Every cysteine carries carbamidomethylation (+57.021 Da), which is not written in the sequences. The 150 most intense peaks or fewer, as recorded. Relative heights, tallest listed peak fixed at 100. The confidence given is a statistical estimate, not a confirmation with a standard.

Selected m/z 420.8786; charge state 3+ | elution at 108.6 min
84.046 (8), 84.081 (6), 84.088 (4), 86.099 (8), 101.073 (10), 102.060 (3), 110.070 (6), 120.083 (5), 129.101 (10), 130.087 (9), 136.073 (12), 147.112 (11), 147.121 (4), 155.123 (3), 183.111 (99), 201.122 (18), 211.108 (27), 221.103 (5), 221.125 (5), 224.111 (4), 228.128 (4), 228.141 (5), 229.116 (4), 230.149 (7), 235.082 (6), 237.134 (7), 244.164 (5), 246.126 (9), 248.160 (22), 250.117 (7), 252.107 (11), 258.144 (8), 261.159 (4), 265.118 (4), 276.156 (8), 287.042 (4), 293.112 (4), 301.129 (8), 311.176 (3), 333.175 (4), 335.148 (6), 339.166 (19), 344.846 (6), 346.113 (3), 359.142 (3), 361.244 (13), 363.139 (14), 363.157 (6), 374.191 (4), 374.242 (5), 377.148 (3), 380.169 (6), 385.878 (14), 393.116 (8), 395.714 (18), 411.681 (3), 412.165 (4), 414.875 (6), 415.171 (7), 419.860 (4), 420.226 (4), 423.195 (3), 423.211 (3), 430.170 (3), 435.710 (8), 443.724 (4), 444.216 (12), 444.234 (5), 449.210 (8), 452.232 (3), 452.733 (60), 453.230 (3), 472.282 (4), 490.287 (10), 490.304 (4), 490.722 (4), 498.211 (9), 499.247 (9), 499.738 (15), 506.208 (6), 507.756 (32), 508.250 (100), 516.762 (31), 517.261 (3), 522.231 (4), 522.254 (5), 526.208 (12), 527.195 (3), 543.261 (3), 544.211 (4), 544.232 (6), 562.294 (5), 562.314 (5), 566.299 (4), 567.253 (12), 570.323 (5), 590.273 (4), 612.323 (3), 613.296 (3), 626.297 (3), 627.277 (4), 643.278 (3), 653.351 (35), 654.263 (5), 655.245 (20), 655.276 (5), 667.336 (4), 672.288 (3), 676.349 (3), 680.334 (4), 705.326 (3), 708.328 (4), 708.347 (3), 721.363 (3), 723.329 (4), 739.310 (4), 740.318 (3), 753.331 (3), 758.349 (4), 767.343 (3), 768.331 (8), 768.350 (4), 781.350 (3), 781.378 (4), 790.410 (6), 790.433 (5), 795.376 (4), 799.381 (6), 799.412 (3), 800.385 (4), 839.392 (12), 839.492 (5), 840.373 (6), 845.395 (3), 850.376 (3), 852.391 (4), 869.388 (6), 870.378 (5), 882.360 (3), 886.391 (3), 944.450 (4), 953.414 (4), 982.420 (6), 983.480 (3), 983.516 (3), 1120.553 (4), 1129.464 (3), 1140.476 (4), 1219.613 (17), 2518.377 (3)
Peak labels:
508.25	y8-NH3^2
452.73	y7^2
653.35	y5
507.76	y8-H2O^2
516.76	y8^2
211.11	b2-H2O
248.16	y2
339.17	b3-H2O
201.12	a2
395.71	y6^2
361.24	y3
444.22	y7-NH3^2
136.07	Y immonium
147.11	y1
129.10	y1-H2O
490.29	y4
130.09	y1-NH3
86.10	L/I immonium
301.13	internal HY
230.15	y2-H2O
415.17	internal NHY
237.13	y4-NH3^2
84.08	K-NH3 immonium
110.07	H immonium
790.41	y6
414.88	parent-H2O^3
380.17	internal QNH
265.12	internal YE-CO
229.12	b2
443.72	y7-H2O^2
590.27	b5-H2O
293.11	internal YE
566.30	y9^2
412.17	internal HYE-H2O
472.28	y4-H2O
517.26	y8^2 M+1
453.23	y7^2 M+1
882.36	b7-H2O
430.17	internal HYE
753.33	b6-H2O
Top candidate: EVQNHYEITK
Confidence: very strong
Modifications: none
Formula: C55H85N15O19
Mass error: -0.5 ppm
Explained intensity: 44%
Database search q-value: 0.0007
Protein's organism: Helicobacter pylori
Residues the ladder does not order: none

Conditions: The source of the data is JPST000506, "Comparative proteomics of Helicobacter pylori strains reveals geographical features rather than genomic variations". Recorded for this sample: organism: Helicobacter pylori. The sample was digested using trypsin.